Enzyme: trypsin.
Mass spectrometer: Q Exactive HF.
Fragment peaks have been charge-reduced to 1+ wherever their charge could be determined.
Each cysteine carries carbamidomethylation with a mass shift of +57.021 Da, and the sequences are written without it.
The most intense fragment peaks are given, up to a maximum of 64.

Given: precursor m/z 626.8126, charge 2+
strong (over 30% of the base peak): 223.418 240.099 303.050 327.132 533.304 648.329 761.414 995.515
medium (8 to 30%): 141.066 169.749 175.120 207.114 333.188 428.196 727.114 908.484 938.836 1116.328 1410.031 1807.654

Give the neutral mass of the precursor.
M = (m/z − 1.00728) × 2 = 1251.611 Da.

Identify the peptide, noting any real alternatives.
EQSFLDSIASR
How sure: 0.99

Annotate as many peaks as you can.
175.12 [y1+] | 240.10 [b2-H2O+] | 327.13 [b3-H2O+] | 333.19 [y3+] | 533.30 [y5+] | 648.33 [y6+] | 761.41 [y7+] | 908.48 [y8+] | 995.52 [y9+]

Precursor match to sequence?
m/z calculated: 626.8120. Resulting error: +0.9 ppm.

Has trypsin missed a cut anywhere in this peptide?
Zero.

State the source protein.
Dolichyl-phosphate-mannose--protein mannosyltransferase (SMACR_02375, A0A8S8ZR10), residues 55 to 65.

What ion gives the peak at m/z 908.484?
m/z 908.484 = y8+; the last 8 residues (FLDSIASR), charge 1+.